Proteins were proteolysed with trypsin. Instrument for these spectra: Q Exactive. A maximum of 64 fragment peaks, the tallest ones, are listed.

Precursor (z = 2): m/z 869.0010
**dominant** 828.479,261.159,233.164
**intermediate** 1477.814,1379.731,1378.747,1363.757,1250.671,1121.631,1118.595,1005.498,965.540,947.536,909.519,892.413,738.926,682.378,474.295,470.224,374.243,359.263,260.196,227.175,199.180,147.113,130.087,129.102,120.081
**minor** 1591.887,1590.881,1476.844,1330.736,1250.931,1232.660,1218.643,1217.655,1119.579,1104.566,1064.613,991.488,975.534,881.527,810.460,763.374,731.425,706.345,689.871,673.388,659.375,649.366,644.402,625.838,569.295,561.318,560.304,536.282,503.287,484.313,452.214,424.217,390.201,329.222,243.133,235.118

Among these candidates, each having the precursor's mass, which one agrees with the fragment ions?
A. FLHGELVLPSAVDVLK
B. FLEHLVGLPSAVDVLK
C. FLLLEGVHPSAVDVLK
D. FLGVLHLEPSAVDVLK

Choice C, FLLLEGVHPSAVDVLK. b and y ions that find a matching peak: 15 for A, 16 for B, 25 for C and 15 for D.

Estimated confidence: 99%
Assignments:
120.081  immonium F
129.102  y1-H2O+
130.087  y1-NH3+
147.113  y1+
199.180  internal LL-CO
227.175  internal LL
233.164  a2+
235.118  internal HP
243.133  internal LE
260.196  y2+
261.159  b2+
359.263  y3+
374.243  b3+
470.224  internal PSAVD
474.295  y4+
561.318  y11++
569.295  internal PSAVDV
625.838  y12++
644.402  y6+
673.388  b6+
682.378  y13++
689.871  b13++
731.425  y7+
738.926  y14++
810.460  y8-H2O+
828.479  y8+
881.527  a8+
909.519  b8+
947.536  y9-H2O+
965.540  y9+
1064.613  y10+
1121.631  y11+
1232.660  y12-H2O+
1250.671  y12+
1363.757  y13+
1378.747  b13+
1476.844  y14+
1477.814  b14+
1590.881  b15+
1591.887  b15+ M+1